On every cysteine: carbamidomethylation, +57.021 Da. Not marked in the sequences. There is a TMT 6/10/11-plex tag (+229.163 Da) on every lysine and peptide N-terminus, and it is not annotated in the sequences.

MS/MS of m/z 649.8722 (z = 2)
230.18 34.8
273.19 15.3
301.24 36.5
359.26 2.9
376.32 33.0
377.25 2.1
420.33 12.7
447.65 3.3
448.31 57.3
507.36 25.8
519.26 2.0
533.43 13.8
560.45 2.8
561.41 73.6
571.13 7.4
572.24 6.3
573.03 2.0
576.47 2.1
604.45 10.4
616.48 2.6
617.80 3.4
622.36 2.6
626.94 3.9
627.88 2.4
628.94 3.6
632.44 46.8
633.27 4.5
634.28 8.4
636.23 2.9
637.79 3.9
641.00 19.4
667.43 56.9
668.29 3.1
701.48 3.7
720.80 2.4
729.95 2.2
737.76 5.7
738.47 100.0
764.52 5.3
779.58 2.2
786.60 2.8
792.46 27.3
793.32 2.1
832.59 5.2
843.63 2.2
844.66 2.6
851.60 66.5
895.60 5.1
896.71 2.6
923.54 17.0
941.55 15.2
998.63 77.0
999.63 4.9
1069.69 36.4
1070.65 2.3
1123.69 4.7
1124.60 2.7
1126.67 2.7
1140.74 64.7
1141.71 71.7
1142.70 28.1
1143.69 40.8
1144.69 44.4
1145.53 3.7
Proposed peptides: {"AFLACMK": "99%"}
Molecular formula: C53[13C]8H101N11[15N]2O13S2
Calculated monoisotopic mass: 1297.7292 Da
Error: +0.5 ppm
Explained intensity: 62%
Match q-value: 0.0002
Protein match: Constitutive coactivator of PPAR-gamma-like protein 2 (FAM120C, Q9NX05)
Location: 741-747
Neutral mass: 1297.730 Da
Order taken from the database: none
Fragment assignments:
230.18 34.8 [?]
273.19 15.3 [a1]
301.24 36.5 [b1]
359.26 2.9 [y1-NH3]
376.32 33.0 [y1]
377.25 2.1 [y1 M+1]
420.33 12.7 [a2]
447.65 3.3 [?]
448.31 57.3 [b2]
507.36 25.8 [y2]
519.26 2.0 [?]
533.43 13.8 [a3]
560.45 2.8 [?]
561.41 73.6 [b3]
571.13 7.4 [?]
572.24 6.3 [?]
573.03 2.0 [?]
576.47 2.1 [?]
604.45 10.4 [a4]
616.48 2.6 [?]
617.80 3.4 [?]
622.36 2.6 [?]
626.94 3.9 [?]
627.88 2.4 [?]
628.94 3.6 [?]
632.44 46.8 [b4]
633.27 4.5 [b4 M+1]
634.28 8.4 [?]
636.23 2.9 [?]
637.79 3.9 [?]
641.00 19.4 [precursor-H2O++]
667.43 56.9 [y3]
668.29 3.1 [y3 M+1]
701.48 3.7 [?]
720.80 2.4 [?]
729.95 2.2 [?]
737.76 5.7 [?]
738.47 100.0 [y4]
764.52 5.3 [a5]
779.58 2.2 [?]
786.60 2.8 [?]
792.46 27.3 [b5]
793.32 2.1 [b5 M+1]
832.59 5.2 [?]
843.63 2.2 [?]
844.66 2.6 [?]
851.60 66.5 [y5]
895.60 5.1 [a6]
896.71 2.6 [?]
923.54 17.0 [b6]
941.55 15.2 [?]
998.63 77.0 [y6]
999.63 4.9 [y6 M+1]
1069.69 36.4 [?]
1070.65 2.3 [?]
1123.69 4.7 [?]
1124.60 2.7 [?]
1126.67 2.7 [?]
1140.74 64.7 [?]
1141.71 71.7 [?]
1142.70 28.1 [?]
1143.69 40.8 [?]
1144.69 44.4 [?]
1145.53 3.7 [?]

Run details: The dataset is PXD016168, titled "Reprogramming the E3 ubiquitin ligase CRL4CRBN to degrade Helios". Sample species: Homo sapiens. The sample: run type: fraction series; strain: Jurkat; material: cells; health: T-cell acute lymphoblastic leukemia cell line; time: 4 hours; tmt channels: vehicle (DMSO) x3, ALV1 1 µM, ALV2 1 µM; fraction: 16. Proteolysis: trypsin. Fragmentation was carried out by CID, with Orbitrap Fusion Lumos as the instrument. Low-resolution MS/MS; allow 0.5 m/z on fragment masses.